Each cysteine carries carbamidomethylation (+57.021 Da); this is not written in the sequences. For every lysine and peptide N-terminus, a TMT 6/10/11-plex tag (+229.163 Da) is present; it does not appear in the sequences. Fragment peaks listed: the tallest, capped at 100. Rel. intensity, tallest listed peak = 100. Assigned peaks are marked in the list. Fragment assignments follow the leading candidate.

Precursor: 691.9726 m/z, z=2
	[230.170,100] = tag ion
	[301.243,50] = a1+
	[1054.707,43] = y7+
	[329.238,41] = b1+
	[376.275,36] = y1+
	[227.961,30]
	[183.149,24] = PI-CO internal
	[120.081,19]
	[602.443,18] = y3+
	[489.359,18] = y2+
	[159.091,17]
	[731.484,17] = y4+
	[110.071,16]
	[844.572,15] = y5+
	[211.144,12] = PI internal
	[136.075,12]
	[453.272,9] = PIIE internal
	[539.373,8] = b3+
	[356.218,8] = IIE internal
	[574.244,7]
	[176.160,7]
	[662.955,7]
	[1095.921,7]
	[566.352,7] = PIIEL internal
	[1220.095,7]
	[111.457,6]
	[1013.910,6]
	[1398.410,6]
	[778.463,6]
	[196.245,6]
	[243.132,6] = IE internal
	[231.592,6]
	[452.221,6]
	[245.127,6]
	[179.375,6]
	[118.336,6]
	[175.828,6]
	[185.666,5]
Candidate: VPIIELIK, almost certain, 99%
Elemental formula: C61[13C]8H121N11[15N]2O15 | Intensity explained: 67% | Protein: Slender lobes-like protein (CG12592, Q9VGZ8) | Position in protein: 595-602 | Taxon: Drosophila melanogaster | Observed mass: 1381.931 Da

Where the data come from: Material from Drosophila melanogaster was analysed. Sample details: material: embryos; time: 18-24 h after egg laying; extract: anti-HA immunoprecipitation; mixed conditions: BRWD3-HA IP and Oregon-R control IP, 3 replicates each. Protein cleavage by trypsin. Acquisition: HCD on Orbitrap Fusion.